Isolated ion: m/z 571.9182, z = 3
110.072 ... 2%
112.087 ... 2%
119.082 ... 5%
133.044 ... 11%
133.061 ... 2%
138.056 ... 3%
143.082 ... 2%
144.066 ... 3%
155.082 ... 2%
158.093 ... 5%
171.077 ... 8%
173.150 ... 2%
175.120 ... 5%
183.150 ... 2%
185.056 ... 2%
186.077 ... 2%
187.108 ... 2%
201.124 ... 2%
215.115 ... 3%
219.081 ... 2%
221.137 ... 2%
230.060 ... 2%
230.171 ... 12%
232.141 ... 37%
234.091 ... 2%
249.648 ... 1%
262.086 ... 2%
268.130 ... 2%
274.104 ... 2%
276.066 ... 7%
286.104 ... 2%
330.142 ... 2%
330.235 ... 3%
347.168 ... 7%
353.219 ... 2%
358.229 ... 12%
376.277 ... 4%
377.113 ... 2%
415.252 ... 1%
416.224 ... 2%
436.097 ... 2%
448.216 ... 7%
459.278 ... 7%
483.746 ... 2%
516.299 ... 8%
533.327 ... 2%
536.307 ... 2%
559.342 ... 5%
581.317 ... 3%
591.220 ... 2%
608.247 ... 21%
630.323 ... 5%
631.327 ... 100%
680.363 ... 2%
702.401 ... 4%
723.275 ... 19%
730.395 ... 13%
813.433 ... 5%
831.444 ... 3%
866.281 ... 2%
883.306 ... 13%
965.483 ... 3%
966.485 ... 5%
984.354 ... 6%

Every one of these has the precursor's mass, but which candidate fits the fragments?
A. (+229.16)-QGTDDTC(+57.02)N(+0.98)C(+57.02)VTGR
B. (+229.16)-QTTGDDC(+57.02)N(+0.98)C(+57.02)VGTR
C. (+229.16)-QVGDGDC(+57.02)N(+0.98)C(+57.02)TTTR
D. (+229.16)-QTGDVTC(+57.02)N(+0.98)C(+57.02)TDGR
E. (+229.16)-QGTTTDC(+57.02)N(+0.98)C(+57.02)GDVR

Option D: (+229.16)-QTGDVTC(+57.02)N(+0.98)C(+57.02)TDGR. b and y ion matches: 6 for A, 3 for B, 2 for C, 14 for D and 4 for E.

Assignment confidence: almost certain, 99%
What each peak is: imm R-NH3 at 112.087, imm C(cam) at 133.044, y1-NH3 at 158.093, y1 at 175.120, int(VT) at 201.124, y2-NH3 at 215.115, tag ion at 230.171, y2 at 232.141, int(TC(+57.02)-CO) at 234.091, int(TC(+57.02)) at 262.086, int(TGD) at 274.104, int(C(+57.02)N(+0.98)) at 276.066, y3-NH3 at 330.142, a1 at 330.235, y3 at 347.168, b1 at 358.229, int(TC(+57.02)N(+0.98)) at 377.113, int(C(+57.02)N(+0.98)C(+57.02)) at 436.097, y4 at 448.216, b2 at 459.278, b3 at 516.299, y5-NH3 at 591.220, y5 at 608.247, b4 at 631.327, a5 at 702.401, y6 at 723.275, b5 at 730.395, b6-H2O at 813.433, b6 at 831.444, y7-NH3 at 866.281, y7 at 883.306, y8 at 984.354